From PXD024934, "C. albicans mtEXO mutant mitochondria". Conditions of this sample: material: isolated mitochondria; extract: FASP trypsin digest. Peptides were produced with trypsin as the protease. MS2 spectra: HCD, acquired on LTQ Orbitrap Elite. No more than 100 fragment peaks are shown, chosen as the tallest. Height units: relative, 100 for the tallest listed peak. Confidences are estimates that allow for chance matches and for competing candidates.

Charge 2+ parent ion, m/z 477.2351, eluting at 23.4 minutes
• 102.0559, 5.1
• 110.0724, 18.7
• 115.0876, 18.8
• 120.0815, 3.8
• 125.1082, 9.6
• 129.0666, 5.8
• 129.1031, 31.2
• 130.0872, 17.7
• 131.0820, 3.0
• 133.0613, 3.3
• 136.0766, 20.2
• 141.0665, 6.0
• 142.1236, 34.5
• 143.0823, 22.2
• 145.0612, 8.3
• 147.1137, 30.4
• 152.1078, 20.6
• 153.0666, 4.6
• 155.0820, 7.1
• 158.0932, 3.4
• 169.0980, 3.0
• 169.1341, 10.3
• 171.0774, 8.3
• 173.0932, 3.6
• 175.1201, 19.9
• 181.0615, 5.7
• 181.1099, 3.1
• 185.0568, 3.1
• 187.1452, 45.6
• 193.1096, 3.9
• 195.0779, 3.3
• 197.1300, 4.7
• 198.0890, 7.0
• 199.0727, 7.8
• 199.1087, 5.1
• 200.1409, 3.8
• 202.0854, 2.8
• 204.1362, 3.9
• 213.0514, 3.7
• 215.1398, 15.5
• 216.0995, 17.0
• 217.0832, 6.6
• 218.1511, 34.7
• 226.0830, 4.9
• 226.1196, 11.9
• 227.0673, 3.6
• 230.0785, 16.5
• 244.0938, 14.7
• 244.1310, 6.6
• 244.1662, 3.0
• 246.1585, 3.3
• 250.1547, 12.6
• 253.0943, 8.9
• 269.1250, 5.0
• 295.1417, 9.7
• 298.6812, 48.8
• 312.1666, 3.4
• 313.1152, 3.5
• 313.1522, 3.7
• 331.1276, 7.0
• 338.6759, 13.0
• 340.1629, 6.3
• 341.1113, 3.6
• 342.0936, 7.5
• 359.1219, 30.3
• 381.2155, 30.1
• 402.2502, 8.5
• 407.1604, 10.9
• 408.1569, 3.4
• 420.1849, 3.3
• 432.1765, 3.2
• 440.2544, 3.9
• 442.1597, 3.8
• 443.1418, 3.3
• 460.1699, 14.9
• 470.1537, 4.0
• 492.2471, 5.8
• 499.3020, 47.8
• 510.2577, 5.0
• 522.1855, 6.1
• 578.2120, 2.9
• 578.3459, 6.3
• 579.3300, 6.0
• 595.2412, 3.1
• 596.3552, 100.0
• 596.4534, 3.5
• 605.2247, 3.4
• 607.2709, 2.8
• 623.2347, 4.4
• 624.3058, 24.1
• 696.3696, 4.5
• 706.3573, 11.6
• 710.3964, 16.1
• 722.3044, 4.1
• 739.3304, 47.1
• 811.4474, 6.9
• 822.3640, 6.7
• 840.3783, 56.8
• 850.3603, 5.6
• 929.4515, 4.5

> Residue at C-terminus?
K, lysine.

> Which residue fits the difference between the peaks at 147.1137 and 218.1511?
A residue mass of 71.0371, that of alanine (A), matches the observed gap of 71.0374.

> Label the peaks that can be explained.
102.0559 (Imm-E), 129.1031 (y1-H2O), 130.0872 (y1-NH3), 136.0766 (Imm-Y), 147.1137 (y1), 187.1452 (a2), 197.1300 (b2-H2O), 200.1409 (y2-H2O), 215.1398 (b2), 218.1511 (y2), 313.1152 (int TDN-H2O), 331.1276 (int TDN), 341.1113 (int DNE-H2O), 359.1219 (int DNE), 381.2155 (y3), 407.1604 (int NEY), 460.1699 (int TDNE), 492.2471 (y4-H2O), 510.2577 (y4), 522.1855 (int DNEY), 607.2709 (y5-NH3), 624.3058 (y5), 722.3044 (y6-NH3), 739.3304 (y6), 822.3640 (y7-H2O), 840.3783 (y7)

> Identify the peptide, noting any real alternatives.
LTDNEYAK
ID confidence: 99%
Probably co-isolated: AATNPPGVAR, charge 2, m/z 477.26; its peaks: 143.0823 (b2), 175.1201 (y1), 244.1310 (b3), 246.1585 (y2), 402.2502 (y4), 499.3020 (y5), 596.3552 (y6), 710.3964 (y7), 811.4474 (y8)